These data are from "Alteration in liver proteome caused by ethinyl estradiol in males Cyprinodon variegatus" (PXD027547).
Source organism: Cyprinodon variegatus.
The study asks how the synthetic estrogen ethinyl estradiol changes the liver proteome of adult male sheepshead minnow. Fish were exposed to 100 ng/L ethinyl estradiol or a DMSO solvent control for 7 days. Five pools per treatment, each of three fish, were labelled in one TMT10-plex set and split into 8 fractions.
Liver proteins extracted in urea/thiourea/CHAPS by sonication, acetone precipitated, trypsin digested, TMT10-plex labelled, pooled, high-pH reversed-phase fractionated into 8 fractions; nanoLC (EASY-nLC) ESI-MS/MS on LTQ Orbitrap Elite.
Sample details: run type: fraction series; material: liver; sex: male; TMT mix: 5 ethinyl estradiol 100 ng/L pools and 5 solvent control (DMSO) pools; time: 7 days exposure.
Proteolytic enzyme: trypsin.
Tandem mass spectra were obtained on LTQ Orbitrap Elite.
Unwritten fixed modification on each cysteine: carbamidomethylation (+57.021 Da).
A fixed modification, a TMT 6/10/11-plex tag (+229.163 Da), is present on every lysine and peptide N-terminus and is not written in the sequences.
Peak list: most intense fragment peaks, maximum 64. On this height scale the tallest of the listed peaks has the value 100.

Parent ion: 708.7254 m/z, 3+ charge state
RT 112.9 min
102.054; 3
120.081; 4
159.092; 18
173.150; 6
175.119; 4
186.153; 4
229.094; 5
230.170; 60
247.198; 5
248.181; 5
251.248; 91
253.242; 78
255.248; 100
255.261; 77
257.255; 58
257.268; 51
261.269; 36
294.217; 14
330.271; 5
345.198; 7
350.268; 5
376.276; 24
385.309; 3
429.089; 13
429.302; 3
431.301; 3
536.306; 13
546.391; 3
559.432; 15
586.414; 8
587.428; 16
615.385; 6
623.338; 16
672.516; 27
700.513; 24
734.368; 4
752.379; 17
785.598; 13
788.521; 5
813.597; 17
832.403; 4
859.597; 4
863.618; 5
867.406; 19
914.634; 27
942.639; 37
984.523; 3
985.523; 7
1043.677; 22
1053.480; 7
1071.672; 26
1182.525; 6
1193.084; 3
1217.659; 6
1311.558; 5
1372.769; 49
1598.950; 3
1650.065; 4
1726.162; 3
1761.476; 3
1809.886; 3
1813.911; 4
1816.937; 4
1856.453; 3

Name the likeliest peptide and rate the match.
1. KILEEWDESCK 0.99

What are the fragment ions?
376.276 -> y1, 536.306 -> y2, 623.338 -> y3, 752.379 -> y4, 867.406 -> y5, 1053.480 -> y6, 1182.525 -> y7, 587.428 -> b1, 294.217 -> b1++, 700.513 -> b2, 813.597 -> b3, 942.639 -> b4, 1071.672 -> b5, 734.368 -> y4-H2O, 559.432 -> a1, 672.516 -> a2, 785.598 -> a3, 102.054 -> imm E, 159.092 -> imm W, 230.170 -> cleaved tag

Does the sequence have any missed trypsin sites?
1 found, after K1.

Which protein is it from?
Mesencephalic astrocyte-derived neurotrophic factor (A0A3Q2EF80), residues 138 to 148.

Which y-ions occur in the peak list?
y1, y2, y3, y4, y5, y6 and y7.

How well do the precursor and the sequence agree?
The theoretical value, m/z 708.7253, yields a relative error of +0.1 ppm.